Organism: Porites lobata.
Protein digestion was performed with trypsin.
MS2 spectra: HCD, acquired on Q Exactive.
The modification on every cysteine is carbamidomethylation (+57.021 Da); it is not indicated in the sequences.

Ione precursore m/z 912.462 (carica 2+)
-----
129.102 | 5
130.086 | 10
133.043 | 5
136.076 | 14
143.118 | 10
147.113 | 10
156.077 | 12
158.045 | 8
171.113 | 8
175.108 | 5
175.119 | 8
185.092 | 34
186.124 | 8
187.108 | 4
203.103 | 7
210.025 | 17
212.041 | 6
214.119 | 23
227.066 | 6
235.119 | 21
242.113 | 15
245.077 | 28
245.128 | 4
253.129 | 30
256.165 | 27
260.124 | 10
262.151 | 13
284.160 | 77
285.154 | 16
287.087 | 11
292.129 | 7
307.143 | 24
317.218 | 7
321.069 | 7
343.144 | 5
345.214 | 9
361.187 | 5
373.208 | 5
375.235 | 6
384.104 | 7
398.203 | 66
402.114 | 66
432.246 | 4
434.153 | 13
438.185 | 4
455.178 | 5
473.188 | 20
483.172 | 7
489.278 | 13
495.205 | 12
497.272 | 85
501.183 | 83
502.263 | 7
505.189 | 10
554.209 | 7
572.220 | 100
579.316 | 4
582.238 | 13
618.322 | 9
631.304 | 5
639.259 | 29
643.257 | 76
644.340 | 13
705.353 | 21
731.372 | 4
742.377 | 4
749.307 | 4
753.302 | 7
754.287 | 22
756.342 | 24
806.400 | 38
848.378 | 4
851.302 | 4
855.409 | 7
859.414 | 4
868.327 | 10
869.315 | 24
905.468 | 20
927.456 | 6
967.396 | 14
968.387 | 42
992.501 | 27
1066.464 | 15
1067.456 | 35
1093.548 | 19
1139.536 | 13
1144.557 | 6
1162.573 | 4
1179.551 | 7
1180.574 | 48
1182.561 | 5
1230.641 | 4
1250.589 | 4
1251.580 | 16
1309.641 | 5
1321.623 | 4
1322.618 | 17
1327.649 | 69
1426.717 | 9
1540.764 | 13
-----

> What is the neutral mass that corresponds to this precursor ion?
1822.909 Da, which is the difference m/z − 1.00728 multiplied by 2.

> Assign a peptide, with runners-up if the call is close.
#1 (ac)-AAVNVFSTSVTSENLSR (99%)

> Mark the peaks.
175.119 [y1+] | 262.151 [y2+] | 375.235 [y3+] | 489.278 [y4+] | 618.322 [y5+] | 705.353 [y6+] | 806.400 [y7+] | 905.468 [y8+] | 992.501 [y9+] | 1093.548 [y10+] | 1180.574 [y11+] | 1327.649 [y12+] | 1426.717 [y13+] | 1540.764 [y14+] | 185.092 [b2+] | 284.160 [b3+] | 398.203 [b4+] | 497.272 [b5+] | 644.340 [b6+] | 731.372 [b7+] | 1162.573 [y11-H2O+] | 1309.641 [y12-H2O+] | 256.165 [a3+] | 285.154 [int AVN] | 361.187 [int NVF]

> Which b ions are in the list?
b2, b3, b4, b5, b6 and b7.

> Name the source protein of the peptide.
Microtubule-associated protein RP/EB family member 1 (PLOB_00017701, A0ABN8NI21), residues 2 to 18.

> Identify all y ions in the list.
y1, y2, y3, y4, y5, y6, y7, y8, y9, y10, y11, y12, y13 and y14.